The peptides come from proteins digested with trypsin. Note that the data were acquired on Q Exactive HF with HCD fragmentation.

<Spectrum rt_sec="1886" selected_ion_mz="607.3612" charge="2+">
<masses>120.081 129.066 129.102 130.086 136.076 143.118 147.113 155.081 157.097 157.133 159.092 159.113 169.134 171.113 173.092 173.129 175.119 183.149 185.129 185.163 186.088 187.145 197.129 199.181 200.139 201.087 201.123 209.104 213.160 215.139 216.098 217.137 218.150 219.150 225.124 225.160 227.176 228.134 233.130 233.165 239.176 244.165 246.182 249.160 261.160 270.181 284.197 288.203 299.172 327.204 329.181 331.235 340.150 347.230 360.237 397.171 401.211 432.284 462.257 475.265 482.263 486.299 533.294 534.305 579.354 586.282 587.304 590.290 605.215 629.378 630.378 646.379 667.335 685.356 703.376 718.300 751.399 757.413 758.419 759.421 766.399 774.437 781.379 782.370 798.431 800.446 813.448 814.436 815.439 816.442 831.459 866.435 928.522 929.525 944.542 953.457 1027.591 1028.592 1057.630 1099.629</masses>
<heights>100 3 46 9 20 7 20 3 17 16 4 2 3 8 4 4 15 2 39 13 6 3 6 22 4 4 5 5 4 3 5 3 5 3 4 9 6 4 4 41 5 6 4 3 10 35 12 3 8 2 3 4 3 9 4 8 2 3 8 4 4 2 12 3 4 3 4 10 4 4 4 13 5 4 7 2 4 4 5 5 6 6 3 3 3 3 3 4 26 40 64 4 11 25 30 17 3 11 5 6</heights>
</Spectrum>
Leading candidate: GVIIGQLADTVK (0.99)
Molecular formula: C54H96N14O17
Theoretical neutral mass: 1212.7078 Da
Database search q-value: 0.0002
Peak identities: 129.102 a2; 130.086 y1-NH3; 147.113 y1; 157.097 b2; 246.182 y2; 270.181 b3; 284.197 int IIG; 299.172 int IGQ; 347.230 y3; 462.257 y4; 533.294 y5; 646.379 y6; 757.413 y7-NH3; 774.437 y7; 813.448 y8-H2O; 814.436 y8-NH3; 831.459 y8; 944.542 y9; 1057.630 y10
Another precursor seems to contribute: FLSDGDFTIAK, 2+, precursor 607.31. Ions: 218.150 y2; 261.160 b2; 331.235 y3; 432.284 y4; 579.354 y5; 751.399 y7; 953.457 y9